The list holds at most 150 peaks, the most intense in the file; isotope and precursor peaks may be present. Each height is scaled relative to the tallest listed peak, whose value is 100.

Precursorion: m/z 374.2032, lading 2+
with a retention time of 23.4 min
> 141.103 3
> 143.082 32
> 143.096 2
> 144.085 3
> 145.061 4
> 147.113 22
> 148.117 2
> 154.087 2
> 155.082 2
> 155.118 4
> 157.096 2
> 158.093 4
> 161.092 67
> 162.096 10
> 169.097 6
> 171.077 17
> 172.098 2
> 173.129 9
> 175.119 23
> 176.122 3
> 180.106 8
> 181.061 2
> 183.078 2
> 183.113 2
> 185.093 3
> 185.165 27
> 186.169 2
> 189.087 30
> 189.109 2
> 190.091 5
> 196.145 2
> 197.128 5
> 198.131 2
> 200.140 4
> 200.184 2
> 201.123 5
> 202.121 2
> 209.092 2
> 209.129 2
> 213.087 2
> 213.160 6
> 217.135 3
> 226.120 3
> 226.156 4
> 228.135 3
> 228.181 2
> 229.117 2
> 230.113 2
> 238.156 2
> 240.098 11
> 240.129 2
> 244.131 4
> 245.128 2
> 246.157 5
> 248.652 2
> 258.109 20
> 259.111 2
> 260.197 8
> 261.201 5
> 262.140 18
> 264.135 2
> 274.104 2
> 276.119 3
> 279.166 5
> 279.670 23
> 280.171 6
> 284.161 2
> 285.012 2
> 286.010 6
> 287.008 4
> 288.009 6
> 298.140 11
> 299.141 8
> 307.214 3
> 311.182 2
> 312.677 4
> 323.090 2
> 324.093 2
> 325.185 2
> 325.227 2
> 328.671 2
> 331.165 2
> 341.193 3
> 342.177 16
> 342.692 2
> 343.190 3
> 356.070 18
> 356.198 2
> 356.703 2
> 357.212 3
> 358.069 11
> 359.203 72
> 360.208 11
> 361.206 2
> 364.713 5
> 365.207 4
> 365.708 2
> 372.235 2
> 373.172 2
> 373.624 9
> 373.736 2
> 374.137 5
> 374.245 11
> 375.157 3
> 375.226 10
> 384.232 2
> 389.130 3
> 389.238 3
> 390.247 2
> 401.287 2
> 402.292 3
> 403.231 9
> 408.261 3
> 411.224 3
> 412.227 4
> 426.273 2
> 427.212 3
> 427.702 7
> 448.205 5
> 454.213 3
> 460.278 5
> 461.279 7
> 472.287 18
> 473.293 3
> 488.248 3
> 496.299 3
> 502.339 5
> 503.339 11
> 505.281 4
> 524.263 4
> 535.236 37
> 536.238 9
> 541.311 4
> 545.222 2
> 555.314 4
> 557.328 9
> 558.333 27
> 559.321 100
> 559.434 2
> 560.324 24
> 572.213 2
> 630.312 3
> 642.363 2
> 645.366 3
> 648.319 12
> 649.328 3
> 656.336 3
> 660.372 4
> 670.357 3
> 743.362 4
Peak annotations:
559.321: y5
359.203: y3
161.092: a2
189.087: b2
560.324: y5 iso1
175.119: y1
258.109: b3-18
472.287: y4
171.077: b2-18
342.177: y3-17
360.208: y3 iso1
162.096: a2 iso1
173.129: SL-28 internal
201.123: SL internal
190.091: b2 iso1
541.311: y5-18
158.093: y1-17
660.372: y6
473.293: y4 iso1
341.193: y3-18
176.122: y1 iso1
276.119: b3
228.135: y4-17^2
185.093: PS internal
183.113: SL-18 internal
157.096: PS-28 internal
245.128: y2-17
642.363: y6-18
259.111: b3-18 iso1
Ranking:
  STSLPSR 0.95
Precursor mass error: -0.6 ppm
Matched intensity: 42%
Bonds covered: 5 of 6
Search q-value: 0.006
Source protein: Polyunsaturated fatty acid lipoxygenase ALOX12 (Alox12, P39655)
Observed mass: 746.392 Da
Order not fixed by the main ion series: P5-S6
Probable second peptide in the scan: VLSGEDK/2 at m/z 374.20, with y1 147.113, b2 213.160, y2 262.140, b4 357.212, y4 448.205, y5 535.236, y6 648.319

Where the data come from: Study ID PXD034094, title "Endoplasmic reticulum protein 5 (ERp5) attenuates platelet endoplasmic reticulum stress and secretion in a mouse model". Sample source (organism): Mus musculus. Sample conditions: genotype: wild type; material: platelet releasate; treatment: thrombin 0.5 U/ml; time: 5 min; sex: male. Cleaved with trypsin. Peptides were fragmented with HCD and the spectra were recorded on Q Exactive HF.